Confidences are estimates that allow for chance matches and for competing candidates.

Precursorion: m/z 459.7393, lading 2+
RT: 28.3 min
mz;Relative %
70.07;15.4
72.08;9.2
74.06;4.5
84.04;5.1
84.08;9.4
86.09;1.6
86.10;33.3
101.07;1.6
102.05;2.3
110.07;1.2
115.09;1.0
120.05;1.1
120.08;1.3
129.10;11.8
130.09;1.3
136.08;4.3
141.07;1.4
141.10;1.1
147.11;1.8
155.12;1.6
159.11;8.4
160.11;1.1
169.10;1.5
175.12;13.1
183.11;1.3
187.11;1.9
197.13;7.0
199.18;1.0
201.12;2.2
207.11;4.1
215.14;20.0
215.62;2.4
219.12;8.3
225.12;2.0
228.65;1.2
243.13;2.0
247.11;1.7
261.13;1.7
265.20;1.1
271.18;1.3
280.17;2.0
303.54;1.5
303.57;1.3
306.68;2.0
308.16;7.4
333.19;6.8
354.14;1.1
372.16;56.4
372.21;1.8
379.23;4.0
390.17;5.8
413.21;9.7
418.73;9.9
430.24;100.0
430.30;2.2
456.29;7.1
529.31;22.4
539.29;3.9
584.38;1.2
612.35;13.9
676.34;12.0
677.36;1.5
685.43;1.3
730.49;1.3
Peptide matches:
  ELM[+15.9949]VPGTR, almost certain, 99%
Mods: oxidation on M3
Backbone bonds with an ion: 5 of 7
Observed mass: 917.464 Da
Order not shown by the fragments: E1-L2, G6-T7
Fragment assignments: 430.24 -> y(4); 372.16 -> b(3)-H2O; 86.10 -> imm L/I; 529.31 -> y(5); 215.14 -> a(2); 70.07 -> imm P; 612.35 -> y(6)-CH4SO; 175.12 -> y(1); 676.34 -> y(6); 413.21 -> y(4)-NH3; 72.08 -> imm V; 219.12 -> int(M[+15.9949]V-CO); 197.13 -> int(VP); 333.19 -> y(3); 390.17 -> b(3); 84.04 -> imm E-H2O; 74.06 -> imm T; 207.11 -> y(4)-NH3++; 215.62 -> y(4)++; 102.05 -> a(1); 243.13 -> b(2); 225.12 -> b(2)-H2O; 247.11 -> int(M[+15.9949]V); 261.13 -> int(LM[+15.9949])

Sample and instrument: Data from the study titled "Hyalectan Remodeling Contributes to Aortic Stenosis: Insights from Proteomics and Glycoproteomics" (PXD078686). The sample was obtained from Homo sapiens. Conditions of this sample: material: aortic valve leaflet; extract: 4 M guanidine hydrochloride extract (core matrisome), deglycosylated. Proteolytic enzyme: trypsin. How were the spectra acquired? On Q Exactive HF, using HCD.